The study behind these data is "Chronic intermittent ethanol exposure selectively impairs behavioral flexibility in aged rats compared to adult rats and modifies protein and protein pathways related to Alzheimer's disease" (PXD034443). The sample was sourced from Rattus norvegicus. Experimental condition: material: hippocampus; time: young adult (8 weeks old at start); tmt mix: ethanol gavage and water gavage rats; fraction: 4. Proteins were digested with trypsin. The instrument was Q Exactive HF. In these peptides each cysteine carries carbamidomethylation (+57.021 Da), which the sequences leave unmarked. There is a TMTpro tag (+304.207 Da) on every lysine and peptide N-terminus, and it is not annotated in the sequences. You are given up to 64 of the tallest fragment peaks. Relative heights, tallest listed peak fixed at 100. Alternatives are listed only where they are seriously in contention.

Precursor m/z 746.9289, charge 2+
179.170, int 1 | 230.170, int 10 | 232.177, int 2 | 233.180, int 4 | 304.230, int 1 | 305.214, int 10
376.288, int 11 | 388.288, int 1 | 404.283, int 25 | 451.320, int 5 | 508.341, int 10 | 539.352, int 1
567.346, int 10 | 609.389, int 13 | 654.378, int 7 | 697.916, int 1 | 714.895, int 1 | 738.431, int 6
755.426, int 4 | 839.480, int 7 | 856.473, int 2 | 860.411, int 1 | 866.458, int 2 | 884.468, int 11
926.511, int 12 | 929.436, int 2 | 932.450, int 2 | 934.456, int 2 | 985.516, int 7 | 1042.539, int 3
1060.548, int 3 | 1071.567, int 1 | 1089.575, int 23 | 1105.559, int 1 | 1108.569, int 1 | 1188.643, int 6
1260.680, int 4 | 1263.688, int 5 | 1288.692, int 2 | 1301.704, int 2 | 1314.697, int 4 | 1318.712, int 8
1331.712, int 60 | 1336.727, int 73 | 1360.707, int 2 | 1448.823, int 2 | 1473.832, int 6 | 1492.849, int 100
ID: VYSTETGK
Match confidence: almost certain, 99%
Molecular formula: C54[13C]14H111N11[15N]4O21
Explained intensity: 57%
Backbone bonds with an ion: 7 of 7
Protein: Neurobeachin (Nbea, A0A8I6AP41)
Protein positions: 2714-2721
Neutral mass: 1491.843 Da
Order taken from the database: none
Assigned peaks:
1492.849 → parent
404.283 → b1
1089.575 → y7
609.389 → y3
926.511 → y6
884.468 → b5
376.288 → a1
305.214 → tag ion
567.346 → b2
508.341 → y2
839.480 → y5
985.516 → b6
654.378 → b3
738.431 → y4
451.320 → y1
755.426 → b4
1042.539 → b7
856.473 → a5
866.458 → b5-H2O
1071.567 → y7-H2O
539.352 → a2